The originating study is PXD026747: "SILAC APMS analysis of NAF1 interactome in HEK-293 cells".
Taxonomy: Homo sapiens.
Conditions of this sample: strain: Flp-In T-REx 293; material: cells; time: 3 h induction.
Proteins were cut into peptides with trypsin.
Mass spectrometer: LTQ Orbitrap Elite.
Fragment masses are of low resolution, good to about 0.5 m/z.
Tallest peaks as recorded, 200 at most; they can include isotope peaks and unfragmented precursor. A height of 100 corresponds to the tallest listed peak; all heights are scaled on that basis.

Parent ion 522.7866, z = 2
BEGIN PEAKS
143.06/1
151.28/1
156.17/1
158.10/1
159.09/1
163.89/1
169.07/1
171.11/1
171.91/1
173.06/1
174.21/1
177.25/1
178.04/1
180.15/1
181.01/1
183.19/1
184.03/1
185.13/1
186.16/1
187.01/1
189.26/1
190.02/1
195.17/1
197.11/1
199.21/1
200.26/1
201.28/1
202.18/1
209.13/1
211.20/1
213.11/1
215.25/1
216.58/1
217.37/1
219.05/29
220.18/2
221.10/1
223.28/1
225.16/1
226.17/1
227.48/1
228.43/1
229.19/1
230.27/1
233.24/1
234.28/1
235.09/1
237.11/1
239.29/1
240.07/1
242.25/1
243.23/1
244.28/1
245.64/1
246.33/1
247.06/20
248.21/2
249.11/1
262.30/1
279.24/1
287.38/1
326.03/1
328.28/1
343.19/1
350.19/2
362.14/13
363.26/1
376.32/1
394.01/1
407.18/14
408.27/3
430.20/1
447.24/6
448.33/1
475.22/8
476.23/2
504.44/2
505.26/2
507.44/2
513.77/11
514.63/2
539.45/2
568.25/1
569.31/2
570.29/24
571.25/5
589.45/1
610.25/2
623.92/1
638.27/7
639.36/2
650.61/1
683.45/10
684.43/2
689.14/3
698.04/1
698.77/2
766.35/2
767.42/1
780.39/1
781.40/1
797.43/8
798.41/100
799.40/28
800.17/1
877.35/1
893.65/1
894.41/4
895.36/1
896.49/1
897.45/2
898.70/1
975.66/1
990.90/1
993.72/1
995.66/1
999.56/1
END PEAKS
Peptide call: FVDLYGAQK[+4.0251]
Est. probability: 99%
Monoisotopic mass: 1043.5590 Da | Mass error: -0.3 ppm | Cleavages seen: 5 of 8 | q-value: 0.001 | From protein: Trifunctional enzyme subunit alpha, mitochondrial (HADHA, P40939) | Species: Homo sapiens | Observed mass: 1043.559 Da
Fragment annotation: 219.05 a2, 247.06 b2, 362.14 b3, 363.26 b3 isotope, 407.18 y4, 408.27 y4 isotope, 447.24 a4, 475.22 b4, 476.23 b4 isotope, 513.77 prec-H2O^2, 570.29 y5, 571.25 y5 isotope, 610.25 a5, 638.27 b5, 639.36 b5 isotope, 683.45 y6, 684.43 y6 isotope, 798.41 y7, 799.40 y7 isotope, 894.41 b8, 895.36 b8 isotope